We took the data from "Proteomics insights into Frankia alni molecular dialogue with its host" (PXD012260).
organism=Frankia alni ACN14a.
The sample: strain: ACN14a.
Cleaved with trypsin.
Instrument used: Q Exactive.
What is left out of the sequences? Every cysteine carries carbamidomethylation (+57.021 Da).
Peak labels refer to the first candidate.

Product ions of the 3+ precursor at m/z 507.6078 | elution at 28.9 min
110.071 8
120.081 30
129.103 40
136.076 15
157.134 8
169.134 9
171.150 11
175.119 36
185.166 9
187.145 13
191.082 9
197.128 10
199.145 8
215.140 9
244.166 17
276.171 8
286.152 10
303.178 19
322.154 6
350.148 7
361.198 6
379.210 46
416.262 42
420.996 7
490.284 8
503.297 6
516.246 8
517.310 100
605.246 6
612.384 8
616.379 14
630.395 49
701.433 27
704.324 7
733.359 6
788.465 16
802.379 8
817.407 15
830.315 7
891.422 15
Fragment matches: y1 (175.119), y2 (303.178), y3 (416.262), y4 (517.310), y5 (630.395), y6 (701.433), y7 (788.465), b2 (276.171), b6 (733.359), b8 (891.422), y2-NH3 (286.152), y5-H2O (612.384), b7-H2O (802.379), internal LT-CO (187.145), internal LT-H2O (197.128), internal LT (215.140), imm F (120.081)
Match: FKEAQESALTLQR [very strong]
Mods: none
Monoisotopic mass: 1519.7995 Da
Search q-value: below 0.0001
Source protein: PPM-type phosphatase domain-containing protein (FRAAL1846, Q0RPN4)
Taxon: Frankia alni
Neutral mass: 1519.802 Da
Order taken from the database: F1-K2, E3-E6